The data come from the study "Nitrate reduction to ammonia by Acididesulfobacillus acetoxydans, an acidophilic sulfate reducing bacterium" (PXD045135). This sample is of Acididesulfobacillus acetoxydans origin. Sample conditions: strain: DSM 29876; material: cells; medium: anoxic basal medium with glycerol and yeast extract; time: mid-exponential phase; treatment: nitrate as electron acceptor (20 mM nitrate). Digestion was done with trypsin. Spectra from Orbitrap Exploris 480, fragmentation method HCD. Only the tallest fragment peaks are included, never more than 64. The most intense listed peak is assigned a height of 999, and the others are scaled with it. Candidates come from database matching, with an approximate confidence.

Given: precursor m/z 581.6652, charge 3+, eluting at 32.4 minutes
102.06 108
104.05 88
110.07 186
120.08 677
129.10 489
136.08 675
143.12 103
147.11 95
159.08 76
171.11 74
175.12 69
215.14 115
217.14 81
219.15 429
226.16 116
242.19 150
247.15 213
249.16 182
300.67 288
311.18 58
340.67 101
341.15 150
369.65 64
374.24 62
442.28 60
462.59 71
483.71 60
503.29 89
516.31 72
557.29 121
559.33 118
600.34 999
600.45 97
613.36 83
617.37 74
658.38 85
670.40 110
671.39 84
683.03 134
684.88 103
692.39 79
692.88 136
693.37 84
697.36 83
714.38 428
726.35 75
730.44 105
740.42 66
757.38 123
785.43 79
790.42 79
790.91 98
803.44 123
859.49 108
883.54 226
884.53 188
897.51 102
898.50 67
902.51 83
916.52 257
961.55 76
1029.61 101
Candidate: FVLKELEGLNPENLK
Match confidence: secure, 99%
Modifications: none
Formula: C80H131N19O24
Precursor mass error: +7.1 ppm
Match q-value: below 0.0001
Measured neutral mass: 1741.974 Da
Order not shown by the fragments: F1-V2, K4-E5, N13-L14
Interpreted peaks: imm(E) at 102.06; imm(F) at 120.08; y(1)-H2O at 129.10; internal-GL-CO at 143.12; y(1) at 147.11; internal-GL at 171.11; a(2) at 219.15; y(2)-H2O at 242.19; b(2) at 247.15; y(5)++ at 300.67; internal-NPE at 341.15; y(3) at 374.24; y(4) at 503.29; y(5) at 600.34; b(5) at 617.37; y(12)++ at 692.39; y(6)-NH3 at 697.36; y(6) at 714.38; b(6) at 730.44; b(14)-NH3++ at 790.42; b(7) at 859.49; b(8)-H2O at 898.50; b(8) at 916.52; b(9) at 1029.61